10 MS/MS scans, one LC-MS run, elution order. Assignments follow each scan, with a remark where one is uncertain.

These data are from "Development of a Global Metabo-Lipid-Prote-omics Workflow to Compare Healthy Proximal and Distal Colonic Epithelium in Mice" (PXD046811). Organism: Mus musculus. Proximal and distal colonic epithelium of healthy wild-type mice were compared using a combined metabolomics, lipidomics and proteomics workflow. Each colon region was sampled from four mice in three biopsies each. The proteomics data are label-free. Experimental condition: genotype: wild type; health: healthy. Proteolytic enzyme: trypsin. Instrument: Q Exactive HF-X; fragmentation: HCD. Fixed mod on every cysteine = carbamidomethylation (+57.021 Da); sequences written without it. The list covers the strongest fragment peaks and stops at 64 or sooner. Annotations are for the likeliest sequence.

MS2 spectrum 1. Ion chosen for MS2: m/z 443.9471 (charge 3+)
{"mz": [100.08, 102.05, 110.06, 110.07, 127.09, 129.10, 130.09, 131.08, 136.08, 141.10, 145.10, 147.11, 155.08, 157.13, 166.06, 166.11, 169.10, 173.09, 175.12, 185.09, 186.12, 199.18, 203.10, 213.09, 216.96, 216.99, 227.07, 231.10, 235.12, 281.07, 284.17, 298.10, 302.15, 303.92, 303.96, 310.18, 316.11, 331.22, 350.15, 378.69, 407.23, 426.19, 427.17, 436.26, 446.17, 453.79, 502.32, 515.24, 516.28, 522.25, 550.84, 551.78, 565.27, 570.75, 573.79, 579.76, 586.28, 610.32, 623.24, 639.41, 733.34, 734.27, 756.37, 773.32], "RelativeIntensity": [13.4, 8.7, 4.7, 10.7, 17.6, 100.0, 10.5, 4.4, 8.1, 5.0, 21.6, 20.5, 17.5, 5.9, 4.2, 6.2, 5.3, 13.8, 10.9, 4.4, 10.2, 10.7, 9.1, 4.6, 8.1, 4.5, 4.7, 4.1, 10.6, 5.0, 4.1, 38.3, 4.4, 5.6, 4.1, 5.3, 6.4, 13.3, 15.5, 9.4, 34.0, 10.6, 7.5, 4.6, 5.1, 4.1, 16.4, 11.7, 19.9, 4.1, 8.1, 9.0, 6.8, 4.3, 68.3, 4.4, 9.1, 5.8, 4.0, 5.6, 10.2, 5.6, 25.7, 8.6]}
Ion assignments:
y1-18 129.10
b4-17 407.23
y1 147.11
y10^2+ 502.32
y1-17 130.09
y11^2+ 550.84
y6 639.41
b3-17 310.18
y9^2+ 453.79
Proposed peptides:
#1 KTPPPVAPKPAVK (confidence 0.75)
Observed mass: 1328.819 Da

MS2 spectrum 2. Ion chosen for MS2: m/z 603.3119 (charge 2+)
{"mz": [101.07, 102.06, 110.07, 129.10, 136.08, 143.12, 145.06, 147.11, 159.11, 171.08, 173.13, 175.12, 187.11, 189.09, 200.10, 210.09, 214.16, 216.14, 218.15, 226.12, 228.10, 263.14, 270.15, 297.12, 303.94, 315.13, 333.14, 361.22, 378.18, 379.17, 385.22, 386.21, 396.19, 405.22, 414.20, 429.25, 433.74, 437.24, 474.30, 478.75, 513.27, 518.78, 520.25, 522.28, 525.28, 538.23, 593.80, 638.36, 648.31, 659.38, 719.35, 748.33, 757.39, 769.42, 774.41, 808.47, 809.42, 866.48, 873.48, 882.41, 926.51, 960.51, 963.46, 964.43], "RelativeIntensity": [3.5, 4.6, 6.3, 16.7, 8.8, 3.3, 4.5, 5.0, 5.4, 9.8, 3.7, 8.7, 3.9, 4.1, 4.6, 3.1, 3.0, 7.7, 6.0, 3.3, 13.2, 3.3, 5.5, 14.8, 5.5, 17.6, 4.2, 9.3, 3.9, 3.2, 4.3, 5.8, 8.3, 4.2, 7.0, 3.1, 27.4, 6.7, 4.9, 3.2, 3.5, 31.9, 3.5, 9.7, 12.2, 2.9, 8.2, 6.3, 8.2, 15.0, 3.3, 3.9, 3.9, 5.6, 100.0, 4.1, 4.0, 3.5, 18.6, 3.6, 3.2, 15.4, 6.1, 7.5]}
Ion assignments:
y7 774.41
y8 873.48
b4-18 315.13
y9 960.51
y6 659.38
b3-18 228.10
int(ST-18) 171.08
y10-18^2+ 522.28
y3 361.22
y1 175.12
b5-18 414.20
y8^2+ 437.24
int(GQIS) 386.21
int(SV-28) 159.11
y4 474.30
b2 145.06
b4 333.14
int(ST) 189.09
int(SV) 187.11
y7-17 757.39
Q immonium 101.07
Proposed peptides:
#1 GSTSVN[Deamidated]GQISVR (confidence 0.99)
Molecular formula: C48H84N16O20
Observed mass: 1204.609 Da
Order not shown by the fragments: G1-S2, G7-Q8, S10-V11

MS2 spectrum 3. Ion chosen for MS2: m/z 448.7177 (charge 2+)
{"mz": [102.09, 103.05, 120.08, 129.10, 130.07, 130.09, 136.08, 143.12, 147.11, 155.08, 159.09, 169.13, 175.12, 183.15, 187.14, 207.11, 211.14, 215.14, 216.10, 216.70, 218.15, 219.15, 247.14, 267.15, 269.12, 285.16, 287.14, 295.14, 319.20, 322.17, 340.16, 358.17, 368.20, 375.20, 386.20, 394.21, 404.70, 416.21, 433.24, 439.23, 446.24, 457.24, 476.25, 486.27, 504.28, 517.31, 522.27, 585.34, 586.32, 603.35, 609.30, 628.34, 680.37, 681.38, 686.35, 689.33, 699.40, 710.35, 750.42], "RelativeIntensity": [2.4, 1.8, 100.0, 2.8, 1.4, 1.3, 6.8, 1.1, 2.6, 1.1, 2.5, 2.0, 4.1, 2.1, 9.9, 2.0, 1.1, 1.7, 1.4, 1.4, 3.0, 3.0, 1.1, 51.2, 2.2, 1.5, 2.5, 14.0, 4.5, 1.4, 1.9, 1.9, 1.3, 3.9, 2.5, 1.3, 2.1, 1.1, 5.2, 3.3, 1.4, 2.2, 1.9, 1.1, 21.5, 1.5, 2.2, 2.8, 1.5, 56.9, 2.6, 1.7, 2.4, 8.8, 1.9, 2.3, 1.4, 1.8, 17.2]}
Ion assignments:
F immonium 120.08
y1 175.12
y3 375.20
y2-17 287.14
y7^2+ 404.70
a2 207.11
y3-17 358.17
y4 476.25
y6-18^2+ 322.17
Proposed peptides:
#1 SFNATAER as its M+1 isotope (confidence 0.35)
#2 WTYGVDR (confidence 0.25)
More than one peptide fits the precursor and some of the fragments.
Observed mass: 895.421 Da (M+1 peak)

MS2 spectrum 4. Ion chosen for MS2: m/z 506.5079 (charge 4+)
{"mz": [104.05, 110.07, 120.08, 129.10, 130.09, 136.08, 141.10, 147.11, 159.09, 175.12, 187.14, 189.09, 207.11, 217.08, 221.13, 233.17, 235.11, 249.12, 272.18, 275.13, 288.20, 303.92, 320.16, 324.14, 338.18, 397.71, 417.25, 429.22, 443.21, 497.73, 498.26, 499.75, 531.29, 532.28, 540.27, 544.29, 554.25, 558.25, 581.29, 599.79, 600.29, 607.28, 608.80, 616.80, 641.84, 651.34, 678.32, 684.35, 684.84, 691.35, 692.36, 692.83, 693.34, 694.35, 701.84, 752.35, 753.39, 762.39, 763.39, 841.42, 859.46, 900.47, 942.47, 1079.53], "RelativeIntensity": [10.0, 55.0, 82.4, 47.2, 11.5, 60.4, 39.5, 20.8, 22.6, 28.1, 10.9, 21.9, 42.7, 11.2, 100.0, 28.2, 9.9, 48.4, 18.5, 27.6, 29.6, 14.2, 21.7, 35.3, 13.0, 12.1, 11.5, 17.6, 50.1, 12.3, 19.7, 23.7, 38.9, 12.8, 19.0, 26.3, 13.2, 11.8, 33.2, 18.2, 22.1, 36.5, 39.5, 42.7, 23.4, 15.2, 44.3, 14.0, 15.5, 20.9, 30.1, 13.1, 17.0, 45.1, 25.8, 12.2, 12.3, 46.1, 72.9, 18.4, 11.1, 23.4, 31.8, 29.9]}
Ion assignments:
Y immonium 136.08
H immonium 110.07
b7^2+ 443.21
y6 678.32
b10^2+ 616.80
y5 607.28
b9^2+ 581.29
y1 175.12
b8^2+ 499.75
b4 554.25
y2 338.18
M immonium 104.05
Proposed peptides:
#1 RHEMPPHIYAIAD[Dehydrated]TAYR (confidence 0.45)
#2 RHEMPPHIYAIADT[Dehydrated]AYR (confidence 0.40)
Same sequence; the site is what is uncertain.
Observed mass: 2022.002 Da

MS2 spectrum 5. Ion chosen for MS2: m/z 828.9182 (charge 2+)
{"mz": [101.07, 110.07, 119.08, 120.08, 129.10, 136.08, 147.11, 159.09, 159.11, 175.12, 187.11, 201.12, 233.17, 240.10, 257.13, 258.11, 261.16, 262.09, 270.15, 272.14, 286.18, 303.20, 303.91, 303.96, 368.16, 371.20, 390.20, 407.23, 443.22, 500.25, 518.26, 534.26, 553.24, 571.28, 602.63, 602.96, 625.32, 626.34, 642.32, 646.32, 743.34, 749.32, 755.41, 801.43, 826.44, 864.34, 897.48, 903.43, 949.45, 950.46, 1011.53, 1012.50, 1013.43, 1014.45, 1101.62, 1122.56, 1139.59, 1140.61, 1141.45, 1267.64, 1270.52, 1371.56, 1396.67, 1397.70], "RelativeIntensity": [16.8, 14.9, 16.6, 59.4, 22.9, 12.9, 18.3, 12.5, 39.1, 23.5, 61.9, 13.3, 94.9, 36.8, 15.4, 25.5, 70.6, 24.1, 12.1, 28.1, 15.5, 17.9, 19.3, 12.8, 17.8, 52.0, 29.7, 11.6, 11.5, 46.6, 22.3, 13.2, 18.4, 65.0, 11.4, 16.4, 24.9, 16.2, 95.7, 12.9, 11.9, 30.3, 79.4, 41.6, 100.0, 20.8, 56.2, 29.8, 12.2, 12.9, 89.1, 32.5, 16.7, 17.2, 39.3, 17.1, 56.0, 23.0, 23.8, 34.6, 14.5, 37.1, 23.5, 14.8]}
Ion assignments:
y8 826.44
y6 642.32
a2 233.17
y10 1011.53
y7 755.41
b2 261.16
y5 571.28
F immonium 120.08
y9 897.48
y11 1139.59
y3 371.20
y4 500.25
int(EQ-18) 240.10
y12 1267.64
b3 390.20
y2 272.14
int(EQ) 258.11
y12-18^2+ 625.32
y13 1396.67
y1 175.12
b4 518.26
y11-17 1122.56
Q immonium 101.07
int(QQ) 257.13
b5 646.32
b6-17 743.34
Proposed peptides:
#1 FLEQQNAALAAEVN[Ammonia-loss]R (confidence 0.75)
Observed mass: 1655.822 Da

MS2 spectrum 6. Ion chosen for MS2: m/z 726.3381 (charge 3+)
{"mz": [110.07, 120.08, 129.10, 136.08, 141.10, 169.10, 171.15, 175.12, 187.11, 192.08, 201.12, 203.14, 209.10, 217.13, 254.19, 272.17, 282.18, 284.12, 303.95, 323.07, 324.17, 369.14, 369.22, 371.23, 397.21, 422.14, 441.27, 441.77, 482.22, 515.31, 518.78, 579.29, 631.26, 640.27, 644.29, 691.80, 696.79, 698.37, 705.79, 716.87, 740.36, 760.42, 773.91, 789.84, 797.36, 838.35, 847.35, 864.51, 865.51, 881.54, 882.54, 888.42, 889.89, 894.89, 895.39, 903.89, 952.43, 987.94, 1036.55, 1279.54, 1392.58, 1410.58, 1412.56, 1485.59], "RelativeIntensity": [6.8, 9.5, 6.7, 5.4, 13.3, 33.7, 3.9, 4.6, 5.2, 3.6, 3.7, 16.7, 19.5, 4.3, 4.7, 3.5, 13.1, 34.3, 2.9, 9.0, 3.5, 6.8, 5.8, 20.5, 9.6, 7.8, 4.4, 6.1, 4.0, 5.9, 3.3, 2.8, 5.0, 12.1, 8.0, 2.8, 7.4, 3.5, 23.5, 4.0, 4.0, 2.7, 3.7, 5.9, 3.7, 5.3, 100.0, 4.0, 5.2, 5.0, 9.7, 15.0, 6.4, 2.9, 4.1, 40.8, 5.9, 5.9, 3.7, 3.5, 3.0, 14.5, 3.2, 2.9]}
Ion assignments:
b15^2+ 847.35
b16^2+ 903.89
int(PAD) 284.12
int(PA) 169.10
b12^2+ 705.79
y4 371.23
b2 209.10
y2 203.14
b12 1410.58
int(PA-28) 141.10
int(LPA) 282.18
b11^2+ 640.27
int(PADL) 397.21
b12-18^2+ 696.79
b3 369.14
H immonium 110.07
b14^2+ 789.84
b17^2+ 952.43
b18^2+ 987.94
b15-18^2+ 838.35
b11-18^2+ 631.26
b16-18^2+ M+1 895.39
b4 482.22
y14^2+ 740.36
b7 797.36
int(LS) 201.12
b11 1279.54
b12-18 1392.58
b16-18^2+ 894.89
Proposed peptides:
#1 AHCLSEVEHDTMPADLPAIA (confidence 0.99)
Molecular formula: C92H145N25O32S2
Observed mass: 2175.992 Da
Termini: one end was not made by the enzyme
Order not shown by the fragments: A1-H2, S5-E6, E8-T11, P13-A14, I19-A20

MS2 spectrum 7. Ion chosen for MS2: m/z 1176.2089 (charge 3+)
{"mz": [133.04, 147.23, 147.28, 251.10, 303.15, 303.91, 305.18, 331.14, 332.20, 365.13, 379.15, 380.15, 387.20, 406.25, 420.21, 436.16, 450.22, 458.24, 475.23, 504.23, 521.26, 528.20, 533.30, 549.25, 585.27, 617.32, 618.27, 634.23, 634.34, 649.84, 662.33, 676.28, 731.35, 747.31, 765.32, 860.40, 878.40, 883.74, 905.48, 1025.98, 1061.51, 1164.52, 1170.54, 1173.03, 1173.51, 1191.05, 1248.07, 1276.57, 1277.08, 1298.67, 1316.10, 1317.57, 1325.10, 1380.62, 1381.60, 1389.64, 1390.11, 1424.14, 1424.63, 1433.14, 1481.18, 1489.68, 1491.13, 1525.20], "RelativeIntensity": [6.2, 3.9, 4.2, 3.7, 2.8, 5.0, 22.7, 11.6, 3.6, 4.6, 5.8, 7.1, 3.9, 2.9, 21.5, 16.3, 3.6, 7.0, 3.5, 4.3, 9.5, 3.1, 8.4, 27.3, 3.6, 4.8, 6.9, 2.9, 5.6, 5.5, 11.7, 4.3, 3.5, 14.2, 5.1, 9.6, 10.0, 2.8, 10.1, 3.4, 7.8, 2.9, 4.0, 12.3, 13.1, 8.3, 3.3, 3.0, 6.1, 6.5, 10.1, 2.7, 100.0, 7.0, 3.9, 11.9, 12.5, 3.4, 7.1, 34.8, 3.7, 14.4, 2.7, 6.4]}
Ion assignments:
y27^2+ 1325.10
y29^2+ 1433.14
b5 549.25
y3 305.18
y4 420.21
int(GCFA) 436.16
y30^2+ 1489.68
y28^2+ 1389.64
b6 662.33
b3 331.14
y27-18^2+ 1316.10
y8 905.48
b8 878.40
b8-18 860.40
a5 521.26
y5 533.30
y24^2+ 1191.05
y21^2+ 1061.51
y29-17^2+ 1424.63
y28-18^2+ 1380.62
y31^2+ 1525.20
C(cam) immonium 133.04
int(CFA) 379.15
a6 634.34
int(GCF) 365.13
p-17^3+ 1170.54
y30-17^2+ 1481.18
int(FAL) 332.20
b7-18 731.35
y29-18^2+ 1424.14
y20^2+ 1025.98
y25^2+ 1248.07
int(PGNGSD) 528.20
y26^2+ 1276.57
a3 303.15
y12-18 1317.57
Proposed peptides:
#1 IGCFALSEPGNGSDAGAASTTAREEGDSWVLN[Deamidated]GTK (confidence 0.90)
Molecular formula: C147H228N42O57S
Observed mass: 3525.605 Da
Order not shown by the fragments: I1-C3, G12-D14, G16-D27, S28-V30, G33-K35

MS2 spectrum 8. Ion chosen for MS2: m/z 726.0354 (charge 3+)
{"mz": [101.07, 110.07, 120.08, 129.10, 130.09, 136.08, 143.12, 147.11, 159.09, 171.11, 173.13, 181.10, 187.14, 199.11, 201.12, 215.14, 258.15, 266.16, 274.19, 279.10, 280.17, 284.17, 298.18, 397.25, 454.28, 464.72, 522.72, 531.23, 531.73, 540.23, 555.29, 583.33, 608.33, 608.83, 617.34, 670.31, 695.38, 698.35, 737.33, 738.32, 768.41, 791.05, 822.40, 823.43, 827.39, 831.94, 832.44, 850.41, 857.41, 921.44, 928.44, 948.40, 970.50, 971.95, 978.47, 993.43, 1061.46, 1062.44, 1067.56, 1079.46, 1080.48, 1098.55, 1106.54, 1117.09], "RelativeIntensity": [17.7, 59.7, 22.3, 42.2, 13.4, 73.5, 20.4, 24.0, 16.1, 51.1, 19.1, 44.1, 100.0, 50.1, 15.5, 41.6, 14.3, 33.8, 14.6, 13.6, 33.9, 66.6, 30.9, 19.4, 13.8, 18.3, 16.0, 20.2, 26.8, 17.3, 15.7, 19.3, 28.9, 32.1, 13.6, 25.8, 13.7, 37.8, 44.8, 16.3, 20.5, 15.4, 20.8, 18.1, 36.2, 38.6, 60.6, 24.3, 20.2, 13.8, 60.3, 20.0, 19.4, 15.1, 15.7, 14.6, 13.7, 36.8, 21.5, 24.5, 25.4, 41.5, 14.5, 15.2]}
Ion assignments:
Y immonium 136.08
H immonium 110.07
y6 737.33
y1-18 129.10
y7 850.41
y1 147.11
b7 857.41
b8 970.50
a2 173.13
Q immonium 101.07
b10-17^2+ 555.29
y9 978.47
b2 201.12
y11 1106.54
y8 921.44
y1-17 130.09
Proposed peptides:
#1 LSDQHYLLVGAGAIGCEMLK as its M+1 isotope (confidence 0.90)
Molecular formula: C95H155N25O29S2
Observed mass: 2175.084 Da (M+1 peak)
Order not shown by the fragments: L1-S2, D3-L7, G10-A11, G15-L19

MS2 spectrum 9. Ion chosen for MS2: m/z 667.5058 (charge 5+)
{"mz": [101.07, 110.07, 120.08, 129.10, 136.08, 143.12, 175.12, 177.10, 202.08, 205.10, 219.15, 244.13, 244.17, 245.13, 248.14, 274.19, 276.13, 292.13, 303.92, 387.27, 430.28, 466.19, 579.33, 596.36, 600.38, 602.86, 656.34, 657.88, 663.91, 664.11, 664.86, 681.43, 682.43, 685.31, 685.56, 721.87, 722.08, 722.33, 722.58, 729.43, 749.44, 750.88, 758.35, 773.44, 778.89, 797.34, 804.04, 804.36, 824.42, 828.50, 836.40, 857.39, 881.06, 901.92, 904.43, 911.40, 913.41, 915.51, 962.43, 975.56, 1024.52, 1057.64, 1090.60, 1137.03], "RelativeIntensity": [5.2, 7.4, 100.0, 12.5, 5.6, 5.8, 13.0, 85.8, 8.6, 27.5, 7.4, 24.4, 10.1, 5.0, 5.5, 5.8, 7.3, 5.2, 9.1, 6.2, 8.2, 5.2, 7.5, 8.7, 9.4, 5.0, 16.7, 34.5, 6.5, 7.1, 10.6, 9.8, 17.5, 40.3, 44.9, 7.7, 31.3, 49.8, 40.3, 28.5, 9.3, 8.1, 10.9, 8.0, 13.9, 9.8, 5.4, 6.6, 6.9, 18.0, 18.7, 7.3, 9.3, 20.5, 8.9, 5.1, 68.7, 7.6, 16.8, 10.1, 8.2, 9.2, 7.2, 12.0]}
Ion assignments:
F immonium 120.08
a2 177.10
y23^3+ 913.41
b2 205.10
int(SGV) 244.13
y24^3+ 962.43
y6-17 656.34
y1 175.12
y19^2+ 1137.03
y19^3+ 758.35
y11^2+ 664.86
y22^3+ 881.06
y15^2+ 904.43
y4 430.28
y13^2+ 750.88
H immonium 110.07
y21^3+ 857.39
p-17^5+ M+1 664.11
y14^2+ 824.42
p-17^5+ 663.91
y20^3+ 804.04
b3 292.13
int(PACH) 466.19
Q immonium 101.07
int(FP) 245.13
Proposed peptides:
#1 GFSGVFPACHPCHACFGDWDRVVQDLAAR as its M+1 isotope (confidence 0.99)
Molecular formula: C146H210N44O41S3
Observed mass: 3332.493 Da (M+1 peak)
Order not shown by the fragments: G1-F2, G4-V5, P11-A14, G17-D18, W19-D25, L26-A28

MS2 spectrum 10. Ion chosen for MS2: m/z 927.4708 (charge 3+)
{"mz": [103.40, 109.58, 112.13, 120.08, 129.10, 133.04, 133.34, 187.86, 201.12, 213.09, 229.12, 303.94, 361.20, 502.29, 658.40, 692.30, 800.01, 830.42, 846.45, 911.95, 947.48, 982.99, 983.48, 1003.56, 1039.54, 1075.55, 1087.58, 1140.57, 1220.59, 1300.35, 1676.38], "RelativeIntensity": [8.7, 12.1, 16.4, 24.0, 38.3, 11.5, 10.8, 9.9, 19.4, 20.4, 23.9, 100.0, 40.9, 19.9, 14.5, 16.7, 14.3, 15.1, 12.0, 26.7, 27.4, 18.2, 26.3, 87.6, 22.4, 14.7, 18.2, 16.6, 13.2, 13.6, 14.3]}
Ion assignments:
y2 361.20
y17^2+ 947.48
y16^2+ 911.95
y18^2+ M+1 983.48
b2 229.12
y19^2+ 1039.54
a2 201.12
y18^2+ 982.99
y9 1087.58
y15^2+ 830.42
y6 846.45
C(cam) immonium 133.04
Proposed peptides:
#1 DILCQALAAYAAACQAAGIKIEDWR as its M+2 isotope (confidence 0.90)
Molecular formula: C121H192N34O37S2
Observed mass: 2779.391 Da (M+2 peak)
Order not shown by the fragments: D1-I2, L3-A6, A11-A16, A17-I19, K20-D23, W24-R25